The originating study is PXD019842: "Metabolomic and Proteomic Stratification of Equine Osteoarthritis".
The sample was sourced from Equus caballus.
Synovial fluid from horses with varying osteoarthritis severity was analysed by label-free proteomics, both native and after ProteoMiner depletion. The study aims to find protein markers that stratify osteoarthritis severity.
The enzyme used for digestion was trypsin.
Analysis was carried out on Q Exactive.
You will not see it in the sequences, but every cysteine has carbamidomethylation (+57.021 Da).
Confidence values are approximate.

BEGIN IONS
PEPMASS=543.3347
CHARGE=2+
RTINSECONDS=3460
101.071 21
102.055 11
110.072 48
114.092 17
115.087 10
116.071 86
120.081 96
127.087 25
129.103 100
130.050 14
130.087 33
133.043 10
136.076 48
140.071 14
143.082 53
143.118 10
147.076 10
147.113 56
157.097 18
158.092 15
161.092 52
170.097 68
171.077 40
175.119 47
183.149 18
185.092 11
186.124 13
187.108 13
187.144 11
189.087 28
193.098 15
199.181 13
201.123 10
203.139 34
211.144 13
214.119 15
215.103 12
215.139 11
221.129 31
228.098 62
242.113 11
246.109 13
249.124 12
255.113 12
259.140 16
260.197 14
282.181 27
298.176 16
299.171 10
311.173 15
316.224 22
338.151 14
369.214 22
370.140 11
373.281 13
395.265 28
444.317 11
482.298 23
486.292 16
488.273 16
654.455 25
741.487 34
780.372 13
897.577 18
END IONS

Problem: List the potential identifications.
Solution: STGVSPLALIK (secure)

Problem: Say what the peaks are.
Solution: 147.113 y1 +K; 260.197 y2 +I; 373.281 y3 +L; 444.317 y4 +A; 654.455 y6 +PL; 741.487 y7 +S; 897.577 y9 +GV; 189.087 b2 +ST; 246.109 b3 +G; 129.103 y1-18; 130.087 y1-17; 171.077 b2-18; 228.098 b3-18; 161.092 a2; 282.181 internal PLA; 298.176 internal SPL; 369.214 internal SPLA; 395.265 internal PLAL

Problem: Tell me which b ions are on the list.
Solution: b2 and b3.